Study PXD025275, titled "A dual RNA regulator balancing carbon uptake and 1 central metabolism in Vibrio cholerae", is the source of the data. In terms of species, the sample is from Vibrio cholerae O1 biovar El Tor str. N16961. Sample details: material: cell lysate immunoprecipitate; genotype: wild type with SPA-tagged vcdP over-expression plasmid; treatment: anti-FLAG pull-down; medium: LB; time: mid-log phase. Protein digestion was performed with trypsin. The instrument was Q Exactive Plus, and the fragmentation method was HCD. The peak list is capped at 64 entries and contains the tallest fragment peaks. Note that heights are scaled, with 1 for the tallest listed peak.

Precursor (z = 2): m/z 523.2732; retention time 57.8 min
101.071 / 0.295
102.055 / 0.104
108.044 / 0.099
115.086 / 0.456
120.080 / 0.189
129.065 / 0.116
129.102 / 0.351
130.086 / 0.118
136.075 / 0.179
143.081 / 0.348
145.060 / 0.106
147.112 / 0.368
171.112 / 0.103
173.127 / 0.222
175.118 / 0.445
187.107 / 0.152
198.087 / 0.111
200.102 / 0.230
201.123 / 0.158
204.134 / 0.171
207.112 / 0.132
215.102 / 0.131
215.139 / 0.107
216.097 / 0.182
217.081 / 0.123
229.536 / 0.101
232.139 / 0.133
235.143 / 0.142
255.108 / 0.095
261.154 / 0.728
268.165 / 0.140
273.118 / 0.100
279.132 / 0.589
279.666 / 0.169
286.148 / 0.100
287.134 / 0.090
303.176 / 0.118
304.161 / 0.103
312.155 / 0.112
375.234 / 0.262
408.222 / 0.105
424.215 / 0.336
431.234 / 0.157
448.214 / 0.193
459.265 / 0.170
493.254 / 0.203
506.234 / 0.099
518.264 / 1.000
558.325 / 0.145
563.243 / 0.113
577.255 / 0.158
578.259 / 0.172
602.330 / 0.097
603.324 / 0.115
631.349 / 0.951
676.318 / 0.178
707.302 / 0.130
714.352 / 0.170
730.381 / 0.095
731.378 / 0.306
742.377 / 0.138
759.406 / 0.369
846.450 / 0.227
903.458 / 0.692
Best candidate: AAGSQLSQQR - confident
PTMs: none | Molecular formula: C41H72N16O16 | Calculated monoisotopic mass: 1044.5312 Da | Share of listed intensity explained: 41% | Bonds covered: 8 of 9 | Species: Vibrio cholerae | Measured neutral mass: 1044.532 Da | Residues whose order the peaks leave open: none
Matched peaks:
- 101.07: immonium Q
- 115.09: a(2)+
- 143.08: b(2)+
- 175.12: y(1)+
- 198.09: internal AGS-H2O
- 200.10: b(3)+
- 216.10: internal AGS
- 255.11: internal GSQ-H2O
- 273.12: internal GSQ
- 286.15: y(2)-NH3+
- 287.13: b(4)+
- 303.18: y(2)+
- 431.23: y(3)+
- 518.26: y(4)+
- 631.35: y(5)+
- 742.38: y(6)-NH3+
- 759.41: y(6)+
- 903.46: y(8)+